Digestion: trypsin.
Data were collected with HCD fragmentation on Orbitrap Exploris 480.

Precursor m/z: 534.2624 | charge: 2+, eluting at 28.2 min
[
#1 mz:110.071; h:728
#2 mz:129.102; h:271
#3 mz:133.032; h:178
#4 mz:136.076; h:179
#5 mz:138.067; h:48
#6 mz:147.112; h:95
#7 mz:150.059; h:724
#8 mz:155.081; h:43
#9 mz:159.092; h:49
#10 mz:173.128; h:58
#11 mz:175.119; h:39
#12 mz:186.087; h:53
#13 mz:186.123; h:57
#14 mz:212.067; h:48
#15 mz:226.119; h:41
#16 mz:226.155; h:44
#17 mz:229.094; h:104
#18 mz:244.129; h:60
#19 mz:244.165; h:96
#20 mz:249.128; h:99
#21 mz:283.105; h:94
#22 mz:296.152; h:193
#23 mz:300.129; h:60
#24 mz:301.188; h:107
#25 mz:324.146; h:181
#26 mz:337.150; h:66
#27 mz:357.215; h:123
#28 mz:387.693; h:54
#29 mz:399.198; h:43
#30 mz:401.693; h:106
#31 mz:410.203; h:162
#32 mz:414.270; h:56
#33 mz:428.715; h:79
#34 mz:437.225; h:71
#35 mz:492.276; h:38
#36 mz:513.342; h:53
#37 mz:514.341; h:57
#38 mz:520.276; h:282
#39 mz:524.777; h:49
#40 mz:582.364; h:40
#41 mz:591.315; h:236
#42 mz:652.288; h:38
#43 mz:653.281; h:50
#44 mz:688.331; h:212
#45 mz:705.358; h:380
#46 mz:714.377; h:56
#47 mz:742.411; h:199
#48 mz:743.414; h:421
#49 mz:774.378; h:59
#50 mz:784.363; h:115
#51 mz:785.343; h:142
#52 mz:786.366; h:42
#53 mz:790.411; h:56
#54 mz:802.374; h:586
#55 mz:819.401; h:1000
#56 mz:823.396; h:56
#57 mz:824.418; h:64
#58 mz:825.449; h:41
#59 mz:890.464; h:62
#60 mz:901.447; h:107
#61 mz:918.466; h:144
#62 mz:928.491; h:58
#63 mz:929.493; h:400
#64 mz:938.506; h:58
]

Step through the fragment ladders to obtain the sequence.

At charge 2+, a precursor m/z of 534.2624 gives a neutral mass of 1066.510 Da.

b series from the N-terminal end, starting value H+ (1.007):
b2 244.129: +243.122 = a gap that could be D + K, or R + S
b3 357.215: +113.086 = L/I
b4 520.276: +163.061 = Y
b5 591.315: +71.039 = A
b6 705.358: +114.043 = N
b7 819.401: +114.043 = N
b8 918.466: +99.065 = V
Beyond the last b ion, up to the whole peptide (MH+, less water): 131.04 = M

Reading, N- to C-terminus: <gap 243.122>LYANNVM (unresolved stretches are given as masses). Any L could be I.

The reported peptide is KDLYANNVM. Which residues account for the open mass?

KD weighs 243.122, for the gap of 243.122.
The peptide's calculated mass is 1066.512 Da.

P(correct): 99%
Matched peaks: imm Y 136.08 | y1+ 150.06 | int. AN 186.09 | b2-H2O+ 226.12 | int. NN 229.09 | b2+ 244.13 | y2+ 249.13 | int. ANN 300.13 | b3+ 357.22 | int. ANNV 399.20 | b7-NH3++ 401.69 | b7++ 410.20 | b4+ 520.28 | b5+ 591.32 | b6-NH3+ 688.33 | b6+ 705.36 | b7-NH3+ 802.37 | b7+ 819.40 | b8-NH3+ 901.45 | b8+ 918.47